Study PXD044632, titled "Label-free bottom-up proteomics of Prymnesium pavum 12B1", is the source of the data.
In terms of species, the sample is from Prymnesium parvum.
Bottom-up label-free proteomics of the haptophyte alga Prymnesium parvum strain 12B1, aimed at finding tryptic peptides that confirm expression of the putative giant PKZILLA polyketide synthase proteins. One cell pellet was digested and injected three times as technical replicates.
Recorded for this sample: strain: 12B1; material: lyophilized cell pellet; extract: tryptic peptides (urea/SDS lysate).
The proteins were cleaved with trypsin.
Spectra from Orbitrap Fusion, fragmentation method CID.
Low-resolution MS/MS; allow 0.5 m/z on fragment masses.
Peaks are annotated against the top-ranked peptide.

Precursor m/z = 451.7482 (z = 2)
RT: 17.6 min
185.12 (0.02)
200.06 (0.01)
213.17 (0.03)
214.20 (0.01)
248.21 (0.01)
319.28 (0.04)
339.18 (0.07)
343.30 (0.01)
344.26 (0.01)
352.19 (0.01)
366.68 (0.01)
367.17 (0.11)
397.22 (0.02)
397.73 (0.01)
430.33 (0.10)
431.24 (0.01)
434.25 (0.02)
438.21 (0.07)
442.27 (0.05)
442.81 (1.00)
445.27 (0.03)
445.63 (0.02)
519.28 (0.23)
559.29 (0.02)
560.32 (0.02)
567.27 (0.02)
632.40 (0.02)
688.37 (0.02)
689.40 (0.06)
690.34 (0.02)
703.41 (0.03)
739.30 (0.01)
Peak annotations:
- y2, 248.21
- y3, 319.28
- y5, 519.28
- y6, 632.40
- y7, 703.41
- y4-H2O, 430.33
- b4-NH3, 367.17
- b5-NH3, 438.21
- p-H2O++, 442.81
First choice: QAALAEATK, probability 99%
Modifications: none; Elemental formula: C38H67N11O14; Mass error: -5.6 ppm; Explained intensity: 76%; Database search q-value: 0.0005; From protein: Calmodulin (AB1Y20_001329, A0AB34KD48); Location: 913-921; Organism: Prymnesium parvum; Residues whose order the peaks leave open: Q1-A2, A5-E6, T8-K9